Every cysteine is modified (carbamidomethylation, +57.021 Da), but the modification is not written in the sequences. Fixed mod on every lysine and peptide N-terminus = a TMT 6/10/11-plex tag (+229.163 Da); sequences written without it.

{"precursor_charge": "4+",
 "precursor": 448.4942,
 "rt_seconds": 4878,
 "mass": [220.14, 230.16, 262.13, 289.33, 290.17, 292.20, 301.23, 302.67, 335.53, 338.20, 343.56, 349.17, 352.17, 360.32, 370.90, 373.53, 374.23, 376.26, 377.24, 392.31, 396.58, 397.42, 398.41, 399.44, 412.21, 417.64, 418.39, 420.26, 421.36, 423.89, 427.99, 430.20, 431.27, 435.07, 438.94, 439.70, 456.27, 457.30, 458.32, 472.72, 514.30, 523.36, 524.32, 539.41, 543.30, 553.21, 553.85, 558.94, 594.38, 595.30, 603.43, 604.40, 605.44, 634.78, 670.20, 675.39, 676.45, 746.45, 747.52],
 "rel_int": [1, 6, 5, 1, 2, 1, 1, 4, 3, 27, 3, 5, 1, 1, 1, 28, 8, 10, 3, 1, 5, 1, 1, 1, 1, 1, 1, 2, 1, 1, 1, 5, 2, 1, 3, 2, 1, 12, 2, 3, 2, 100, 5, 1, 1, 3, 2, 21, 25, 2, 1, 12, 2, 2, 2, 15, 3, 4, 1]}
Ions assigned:
376.26,y1 +K
523.36,y2 +M[Oxidation]
262.13,y2^2+
558.94,y7^2+
594.38,y8^2+ +A
457.30,b3 +GGL
604.40,b4 +F
675.39,b5 +A
338.20,b5^2+
746.45,b6 +A
373.53,b6^2+
553.21,b9^2+ +PDF
377.24,y1 13C
458.32,b3 13C
524.32,y2 13C
605.44,b4 13C
676.45,b5 13C
747.52,b6 13C
Sequence: GGLFAAPDFYM[Oxidation]K (confidence 0.99)
Modifications: oxidation on M11; Mass error: -0.1 ppm; Matched intensity: 76%; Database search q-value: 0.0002; Protein match: D-fructose 1,6-bisphosphatase class 2/sedoheptulose 1,7-bisphosphatase (Synpcc7942_0505, Q31QY2); Residues: 122-133; Protein's organism: Synechococcus elongatus; Precursor neutral mass: 1789.948 Da; Order not fixed by the main ion series: G1-L3, P7-F9

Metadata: Organism(s): Synechococcus elongatus PCC 7942 = FACHB-805. For digestion, trypsin was used. Note that the data were acquired on Orbitrap Fusion Lumos with CID fragmentation. Fragment masses are of low resolution, good to about 0.5 m/z.